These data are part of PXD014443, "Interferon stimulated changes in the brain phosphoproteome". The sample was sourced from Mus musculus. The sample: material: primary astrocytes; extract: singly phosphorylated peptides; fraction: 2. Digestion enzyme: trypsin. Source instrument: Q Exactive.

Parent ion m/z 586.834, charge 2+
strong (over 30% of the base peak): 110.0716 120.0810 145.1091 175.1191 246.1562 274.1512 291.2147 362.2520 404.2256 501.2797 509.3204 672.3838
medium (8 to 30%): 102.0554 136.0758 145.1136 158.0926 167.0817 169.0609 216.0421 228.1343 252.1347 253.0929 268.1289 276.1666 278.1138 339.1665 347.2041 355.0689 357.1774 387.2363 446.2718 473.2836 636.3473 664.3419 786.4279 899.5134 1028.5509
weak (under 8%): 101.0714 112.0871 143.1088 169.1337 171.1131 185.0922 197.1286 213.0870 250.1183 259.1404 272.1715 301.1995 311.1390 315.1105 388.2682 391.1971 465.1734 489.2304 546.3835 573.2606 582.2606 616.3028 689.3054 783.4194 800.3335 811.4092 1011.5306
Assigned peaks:
y1 +K(+144.10): 291.2147
y2 +A: 362.2520
y3 +F: 509.3204
y4 +Y: 672.3838
y5 +N: 786.4279
y6 +L: 899.5134
b1 +(+144.10)-E: 274.1512
b2 +L: 387.2363
b3 +N: 501.2797
b4 +Y: 664.3419
b5 +F: 811.4092
a1: 246.1562
a3: 473.2836
a4: 636.3473
a5: 783.4194
internal-LN: 228.1343
internal-NY-CO: 250.1183
internal-NY: 278.1138
internal-YF: 311.1390
internal-LNY: 391.1971
Imm-E: 102.0554
Imm-F: 120.0810
Imm-Y: 136.0758
intact tag: 145.1091
Possible peptides:
* (+144.10)-ELNYFAK(+144.10), 0.99
Modifications: an iTRAQ 4-plex tag on the N-terminus and an iTRAQ 4-plex tag on K7; Elemental formula: C50[13C]6H85N11[15N]2O14; Theoretical neutral mass: 1171.6481 Da; Matched intensity: 64%; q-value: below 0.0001; Protein: Phosphoglycerate kinase 1 (Pgk1, P09411); Order taken from the database: none